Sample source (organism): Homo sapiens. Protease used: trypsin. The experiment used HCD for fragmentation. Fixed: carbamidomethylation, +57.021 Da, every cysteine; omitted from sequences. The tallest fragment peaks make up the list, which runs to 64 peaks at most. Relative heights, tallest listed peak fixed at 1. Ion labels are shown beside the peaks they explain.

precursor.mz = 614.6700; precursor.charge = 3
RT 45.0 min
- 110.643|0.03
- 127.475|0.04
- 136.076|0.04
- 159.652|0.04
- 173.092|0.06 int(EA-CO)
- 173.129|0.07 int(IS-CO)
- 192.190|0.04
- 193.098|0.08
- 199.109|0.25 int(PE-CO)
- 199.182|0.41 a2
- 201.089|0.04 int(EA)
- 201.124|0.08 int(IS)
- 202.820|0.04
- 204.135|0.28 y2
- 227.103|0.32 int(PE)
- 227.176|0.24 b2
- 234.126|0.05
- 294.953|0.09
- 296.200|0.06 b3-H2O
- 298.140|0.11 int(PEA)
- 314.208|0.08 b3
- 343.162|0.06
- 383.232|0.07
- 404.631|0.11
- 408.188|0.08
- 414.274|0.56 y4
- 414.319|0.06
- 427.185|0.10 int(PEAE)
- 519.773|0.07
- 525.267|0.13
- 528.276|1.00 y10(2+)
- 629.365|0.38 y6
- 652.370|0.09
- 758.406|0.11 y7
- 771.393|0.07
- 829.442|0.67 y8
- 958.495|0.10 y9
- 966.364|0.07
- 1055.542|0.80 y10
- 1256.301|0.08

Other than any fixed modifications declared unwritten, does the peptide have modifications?
No, none to report.

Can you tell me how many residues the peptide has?
A total of 18 residues.

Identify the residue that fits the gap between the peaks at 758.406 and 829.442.
A gap of 71.036 fits alanine (A), residue mass 71.037.

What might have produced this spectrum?
IISLSSSVPEAESQPIGK
Assignment confidence: 0.99
Alternatives: none